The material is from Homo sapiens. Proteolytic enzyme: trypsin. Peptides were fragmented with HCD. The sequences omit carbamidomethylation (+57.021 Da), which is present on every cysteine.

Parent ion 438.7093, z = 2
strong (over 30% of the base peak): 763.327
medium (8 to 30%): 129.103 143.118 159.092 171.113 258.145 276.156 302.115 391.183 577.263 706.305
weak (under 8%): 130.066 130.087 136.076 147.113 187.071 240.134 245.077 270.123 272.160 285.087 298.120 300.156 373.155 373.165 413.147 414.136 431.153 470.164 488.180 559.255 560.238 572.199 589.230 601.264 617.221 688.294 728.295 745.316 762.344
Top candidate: LGEWN[Deamidated]EK (0.99)
PTMs: deamidation on N5
Formula: C39H57N9O14
Calculated mass: 875.4025 Da
Matched intensity: 88%
Bonds covered: 6 of 6
Protein match: Tumor protein D54 (TPD52L2, O43399)
Neutral mass: 875.404 Da
Peak annotations: 129.10 (y1-H2O); 130.09 (y1-NH3); 143.12 (a2); 147.11 (y1); 159.09 (imm(W)); 171.11 (b2); 187.07 (int(GE)); 245.08 (int(N[Deamidated]E)); 258.15 (y2-H2O); 272.16 (a3); 276.16 (y2); 300.16 (b3); 302.12 (int(WN[Deamidated])); 373.16 (int(GEW)); 391.18 (y3); 488.18 (int(GEWN[Deamidated])); 559.26 (y4-H2O); 560.24 (y4-NH3); 577.26 (y4); 601.26 (b5); 688.29 (y5-H2O); 706.31 (y5); 745.32 (y6-H2O); 763.33 (y6)